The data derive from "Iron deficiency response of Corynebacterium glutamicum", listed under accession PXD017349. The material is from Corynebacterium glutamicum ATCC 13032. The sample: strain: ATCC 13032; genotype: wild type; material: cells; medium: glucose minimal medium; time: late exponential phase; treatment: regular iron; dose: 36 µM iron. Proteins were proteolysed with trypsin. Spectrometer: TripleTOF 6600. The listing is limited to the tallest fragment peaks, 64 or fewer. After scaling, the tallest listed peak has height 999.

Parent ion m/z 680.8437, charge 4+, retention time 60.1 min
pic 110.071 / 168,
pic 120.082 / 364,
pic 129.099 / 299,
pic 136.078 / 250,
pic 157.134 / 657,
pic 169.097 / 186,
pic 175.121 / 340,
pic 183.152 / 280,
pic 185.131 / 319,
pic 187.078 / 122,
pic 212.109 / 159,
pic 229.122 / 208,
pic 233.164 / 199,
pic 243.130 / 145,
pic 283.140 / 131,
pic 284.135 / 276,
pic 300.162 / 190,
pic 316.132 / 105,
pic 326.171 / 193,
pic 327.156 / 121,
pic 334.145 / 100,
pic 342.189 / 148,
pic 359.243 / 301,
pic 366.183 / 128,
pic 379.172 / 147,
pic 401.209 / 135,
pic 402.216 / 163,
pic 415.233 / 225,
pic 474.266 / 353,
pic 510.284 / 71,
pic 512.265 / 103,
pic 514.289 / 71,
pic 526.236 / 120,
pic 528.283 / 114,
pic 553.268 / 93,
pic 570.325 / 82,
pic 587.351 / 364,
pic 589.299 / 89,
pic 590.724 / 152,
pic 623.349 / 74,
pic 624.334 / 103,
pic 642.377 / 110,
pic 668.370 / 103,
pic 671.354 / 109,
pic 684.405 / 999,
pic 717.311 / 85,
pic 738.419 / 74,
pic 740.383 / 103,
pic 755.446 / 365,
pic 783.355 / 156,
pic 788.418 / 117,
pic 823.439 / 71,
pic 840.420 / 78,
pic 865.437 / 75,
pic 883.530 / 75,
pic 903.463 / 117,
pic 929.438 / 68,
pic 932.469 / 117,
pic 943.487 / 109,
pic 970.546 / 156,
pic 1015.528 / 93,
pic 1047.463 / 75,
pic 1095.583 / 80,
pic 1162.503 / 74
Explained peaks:
immonium H 110.071
immonium Y 136.078
a2 157.134
int(AP) 169.097
y1 175.121
b2 185.131
y4-NH3++ 229.122
int(PID) 326.171
y3 359.243
y4 474.266
b5 514.289
y5-NH3 570.325
y5 587.351
y6 684.405
y7-NH3 738.419
y7 755.446
y9 970.546
Candidates:
#1 AILDTYTKEHSAEYQSQAPIDLAR (prob. 0.90)
Modifications: none
Elemental formula: C119H186N32O41
Bonds covered: 9 of 23
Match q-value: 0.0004
Protein match: 2-methylcitrate dehydratase 2 (prpD2, Q8NSL3)
Species: Corynebacterium glutamicum
Measured neutral mass: 2719.346 Da